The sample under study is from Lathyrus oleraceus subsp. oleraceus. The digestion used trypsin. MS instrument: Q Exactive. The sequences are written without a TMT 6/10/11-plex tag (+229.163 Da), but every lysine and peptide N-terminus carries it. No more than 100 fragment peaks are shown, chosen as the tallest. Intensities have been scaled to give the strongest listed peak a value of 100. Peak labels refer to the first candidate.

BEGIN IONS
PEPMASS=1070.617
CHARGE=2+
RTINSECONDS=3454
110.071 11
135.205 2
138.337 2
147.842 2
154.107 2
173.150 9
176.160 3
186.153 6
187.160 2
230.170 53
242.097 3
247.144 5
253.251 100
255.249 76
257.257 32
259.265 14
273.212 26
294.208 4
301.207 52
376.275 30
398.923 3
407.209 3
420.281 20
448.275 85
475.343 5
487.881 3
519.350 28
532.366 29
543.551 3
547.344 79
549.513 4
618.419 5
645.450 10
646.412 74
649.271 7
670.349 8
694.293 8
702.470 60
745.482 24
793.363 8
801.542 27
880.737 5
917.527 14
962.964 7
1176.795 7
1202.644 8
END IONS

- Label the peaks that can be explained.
  376.275: y1+, 475.343: y2+, 532.366: y3+, 645.450: y4+, 702.470: y5+, 801.542: y6+, 301.207: b1+, 448.275: b2+, 547.344: b3+, 646.412: b4+, 745.482: b5+, 917.527: b7+, 1202.644: b10+, 670.349: b11++, 273.212: a1+, 420.281: a2+, 519.350: a3+, 618.419: a4+, 247.144: int FV, 110.071: imm H, 230.170: intact tag

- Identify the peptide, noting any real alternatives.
  AFVVVGDNNGHVGLGVK, 99%